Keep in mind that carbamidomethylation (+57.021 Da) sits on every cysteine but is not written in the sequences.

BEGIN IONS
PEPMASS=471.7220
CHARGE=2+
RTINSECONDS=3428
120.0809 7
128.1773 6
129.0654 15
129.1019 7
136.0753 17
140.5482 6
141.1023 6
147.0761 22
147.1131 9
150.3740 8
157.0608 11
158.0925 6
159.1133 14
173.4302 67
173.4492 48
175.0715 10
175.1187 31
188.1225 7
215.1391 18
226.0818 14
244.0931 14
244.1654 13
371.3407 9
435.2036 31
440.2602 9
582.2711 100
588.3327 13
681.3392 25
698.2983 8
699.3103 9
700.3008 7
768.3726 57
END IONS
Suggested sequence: SSSVFMER (confident, 99%)
Molecular formula: C39H63N11O14S
Mass error: +1.9 ppm
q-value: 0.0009
Protein's organism: Mus musculus
Observed mass: 941.429 Da
Order not shown by the fragments: M6-E7
What each peak is: 120.0809 (immonium F) | 147.0761 (a2) | 157.0608 (b2-H2O) | 158.0925 (y1-NH3) | 175.0715 (b2) | 175.1187 (y1) | 244.0931 (b3-H2O) | 435.2036 (y3) | 582.2711 (y4) | 681.3392 (y5) | 768.3726 (y6)

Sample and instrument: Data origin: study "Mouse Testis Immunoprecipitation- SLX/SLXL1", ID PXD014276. Organism(s): Mus musculus. The protease used was trypsin. The fragmentation method was HCD.